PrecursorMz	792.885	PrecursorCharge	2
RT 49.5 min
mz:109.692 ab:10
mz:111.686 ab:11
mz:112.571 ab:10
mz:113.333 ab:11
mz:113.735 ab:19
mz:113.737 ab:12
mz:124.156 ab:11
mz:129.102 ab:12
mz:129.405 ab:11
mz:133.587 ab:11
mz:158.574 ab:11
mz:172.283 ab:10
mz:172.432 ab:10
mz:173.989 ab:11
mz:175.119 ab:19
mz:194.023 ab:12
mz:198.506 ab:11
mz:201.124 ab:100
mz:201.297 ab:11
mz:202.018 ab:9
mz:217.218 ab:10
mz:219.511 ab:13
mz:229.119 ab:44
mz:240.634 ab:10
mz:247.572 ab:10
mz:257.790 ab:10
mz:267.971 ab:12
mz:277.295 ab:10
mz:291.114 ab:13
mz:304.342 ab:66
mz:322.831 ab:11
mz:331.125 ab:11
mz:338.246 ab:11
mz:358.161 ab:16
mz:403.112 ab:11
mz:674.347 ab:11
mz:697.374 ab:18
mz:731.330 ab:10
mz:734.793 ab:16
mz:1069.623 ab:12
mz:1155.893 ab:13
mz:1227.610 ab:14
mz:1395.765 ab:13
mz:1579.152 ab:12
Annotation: y1 175.119, y6 697.374, y11 1227.610, b2 229.119, b3 358.161, a2 201.124, internal SNE 331.125
Match: DLESSNELSNHLAR (very likely, 90%)
PTMs: none | Calculated monoisotopic mass: 1583.7540 Da | Bond coverage: 4 of 13 | Precursor neutral mass: 1583.755 Da

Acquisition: The proteins had been digested by trypsin. What were the spectra measured on? Q Exactive.